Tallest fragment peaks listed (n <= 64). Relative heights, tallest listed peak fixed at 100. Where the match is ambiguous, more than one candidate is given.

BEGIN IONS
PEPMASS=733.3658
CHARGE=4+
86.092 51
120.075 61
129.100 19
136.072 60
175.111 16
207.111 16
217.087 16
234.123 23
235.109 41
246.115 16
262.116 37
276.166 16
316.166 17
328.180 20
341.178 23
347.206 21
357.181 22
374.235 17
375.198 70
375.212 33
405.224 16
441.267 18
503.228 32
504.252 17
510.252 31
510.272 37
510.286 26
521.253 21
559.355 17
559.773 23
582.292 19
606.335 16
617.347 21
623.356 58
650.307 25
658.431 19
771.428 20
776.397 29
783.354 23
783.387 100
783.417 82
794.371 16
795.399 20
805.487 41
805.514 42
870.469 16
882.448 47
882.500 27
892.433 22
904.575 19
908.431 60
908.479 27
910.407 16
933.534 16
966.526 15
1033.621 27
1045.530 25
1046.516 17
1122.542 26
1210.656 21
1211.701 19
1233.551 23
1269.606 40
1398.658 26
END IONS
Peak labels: y2 at 276.166 | y3 at 347.206 | y4 at 510.272 | y5 at 623.356 | y6 at 783.387 | y7 at 882.448 | y8 at 1045.530 | b2 at 262.116 | b3 at 375.198 | y5-NH3 at 606.335 | y21-H2O²⁺ at 1269.606 | a2 at 234.123 | internal PHSQA at 521.253
Likeliest peptide: NFLIEPFVPHSQAEEFYVC[+57.0215]IYATR
Confidence: strong, 90%
Modifications: carbamidomethylation on C19 | Precursor error: +7.9 ppm | Cleavages seen: 9 of 23 | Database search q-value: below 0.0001 | Protein match: ATP-citrate synthase (ACLY, P53396) | Residues: 104-127 | Precursor neutral mass: 2929.434 Da

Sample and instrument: Sample: Homo sapiens. Conditions of this sample: strain: TIG-120; material: dermal fibroblast cells. The proteins were cleaved with trypsin. Measured on TripleTOF 5600.